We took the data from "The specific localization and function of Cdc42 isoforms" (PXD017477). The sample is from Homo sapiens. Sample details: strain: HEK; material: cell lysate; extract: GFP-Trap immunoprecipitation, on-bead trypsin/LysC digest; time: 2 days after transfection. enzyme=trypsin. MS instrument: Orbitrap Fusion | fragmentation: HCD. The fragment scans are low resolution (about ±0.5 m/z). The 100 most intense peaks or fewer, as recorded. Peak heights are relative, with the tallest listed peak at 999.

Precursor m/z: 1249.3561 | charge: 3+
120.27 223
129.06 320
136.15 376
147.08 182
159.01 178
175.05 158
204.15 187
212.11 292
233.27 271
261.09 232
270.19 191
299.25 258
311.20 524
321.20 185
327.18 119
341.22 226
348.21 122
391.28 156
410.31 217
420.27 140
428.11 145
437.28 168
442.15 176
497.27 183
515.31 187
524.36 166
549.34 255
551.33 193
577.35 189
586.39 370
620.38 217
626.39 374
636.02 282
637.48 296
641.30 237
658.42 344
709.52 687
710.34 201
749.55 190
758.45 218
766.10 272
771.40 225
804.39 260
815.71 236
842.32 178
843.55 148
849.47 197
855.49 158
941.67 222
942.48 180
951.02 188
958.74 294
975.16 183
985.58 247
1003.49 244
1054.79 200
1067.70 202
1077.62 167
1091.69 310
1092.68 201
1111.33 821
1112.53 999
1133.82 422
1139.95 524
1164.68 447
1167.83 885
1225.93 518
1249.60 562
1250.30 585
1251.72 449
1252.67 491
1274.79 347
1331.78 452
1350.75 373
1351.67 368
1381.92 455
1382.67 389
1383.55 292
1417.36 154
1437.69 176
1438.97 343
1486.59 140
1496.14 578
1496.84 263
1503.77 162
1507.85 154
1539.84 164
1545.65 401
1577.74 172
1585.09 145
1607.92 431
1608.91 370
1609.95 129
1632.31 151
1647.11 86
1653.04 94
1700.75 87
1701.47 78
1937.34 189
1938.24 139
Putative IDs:
1. IFSPNVVNLTLVDLPGMTKVPVGDQPKDIELQIR | highly likely, 90%
Modifications: none | Error: -0.6 ppm | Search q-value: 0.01 | Protein match: Dynamin-1-like protein (DNM1L, O00429) | Protein positions: 134-167 | Organism: Homo sapiens | Observed mass: 3745.046 Da
Explained peaks:
120.27	immonium F
175.05	y1
233.27	a2
261.09	b2
270.19	y2-H2O
348.21	b3
620.38	y10(2+)
641.30	b6-NH3 or y5-NH3
658.42	y5
771.40	y6
1111.33	y20(2+)
1133.82	y31(3+)
1167.83	y21(2+)
1274.79	y23(2+)
1381.92	y25(2+)
1507.85	b14-H2O
1607.92	y14
1608.91	y14+i